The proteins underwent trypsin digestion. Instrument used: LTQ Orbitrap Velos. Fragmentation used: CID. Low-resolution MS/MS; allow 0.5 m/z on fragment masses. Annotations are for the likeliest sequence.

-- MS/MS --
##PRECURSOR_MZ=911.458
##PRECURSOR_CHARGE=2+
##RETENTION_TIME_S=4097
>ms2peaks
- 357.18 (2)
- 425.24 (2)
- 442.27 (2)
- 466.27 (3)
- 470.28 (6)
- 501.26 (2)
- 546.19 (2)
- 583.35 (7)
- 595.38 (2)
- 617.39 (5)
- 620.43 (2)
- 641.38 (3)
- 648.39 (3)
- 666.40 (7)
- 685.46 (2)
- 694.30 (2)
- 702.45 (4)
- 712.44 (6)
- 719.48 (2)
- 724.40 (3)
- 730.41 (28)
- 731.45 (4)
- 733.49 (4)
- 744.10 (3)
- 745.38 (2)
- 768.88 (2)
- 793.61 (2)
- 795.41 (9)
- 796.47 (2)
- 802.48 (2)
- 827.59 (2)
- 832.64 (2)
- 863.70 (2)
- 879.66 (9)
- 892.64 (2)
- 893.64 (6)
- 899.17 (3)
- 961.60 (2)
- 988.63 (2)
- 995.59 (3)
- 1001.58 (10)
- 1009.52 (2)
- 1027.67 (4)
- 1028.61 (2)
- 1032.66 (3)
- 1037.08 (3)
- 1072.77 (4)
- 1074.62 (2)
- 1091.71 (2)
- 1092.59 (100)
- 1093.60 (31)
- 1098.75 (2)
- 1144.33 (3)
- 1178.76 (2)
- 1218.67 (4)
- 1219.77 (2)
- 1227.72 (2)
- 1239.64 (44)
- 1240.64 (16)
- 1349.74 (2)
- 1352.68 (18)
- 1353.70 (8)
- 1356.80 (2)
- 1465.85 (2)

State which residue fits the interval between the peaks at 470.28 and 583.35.
That is a gap of 113.07, so it matches leucine or isoleucine (L/I) (residue mass 113.08).

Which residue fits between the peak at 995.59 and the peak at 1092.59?
A residue mass of 97.05, that of proline (P), matches the observed gap of 97.00.

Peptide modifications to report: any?
Yes. What should be reported: oxidation on M7.

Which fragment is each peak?
466.27 y4 | 724.40 y6 +EE | 795.41 y7 +A | 995.59 y9 +SI | 1092.59 y10 +P | 1239.64 y11 +M[Oxidation] | 620.43 y11++ | 1352.68 y12 +I | 1465.85 y13 +L | 733.49 y13++ | 470.28 b5 | 583.35 b6 +I | 730.41 b7 +M[Oxidation] | 1027.67 b10 +PSI | 712.44 b7-H2O | 702.45 a7 | 731.45 b7 iso1 | 796.47 y7 iso1 | 1028.61 b10 iso1 | 1093.60 y10 iso1 | 1240.64 y11 iso1 | 1353.70 y12 iso1

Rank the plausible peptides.
  GLDALIM[Oxidation]PSIAEESFGR (0.99)

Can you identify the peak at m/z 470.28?
m/z 470.28 is assigned as b5, that is, the first 5 residues (GLDAL), charge 1+.

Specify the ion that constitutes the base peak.
The ion y10 gives the peak at m/z 1092.59; it corresponds to the last 10 residues (PSIAEESFGR), charge 1+.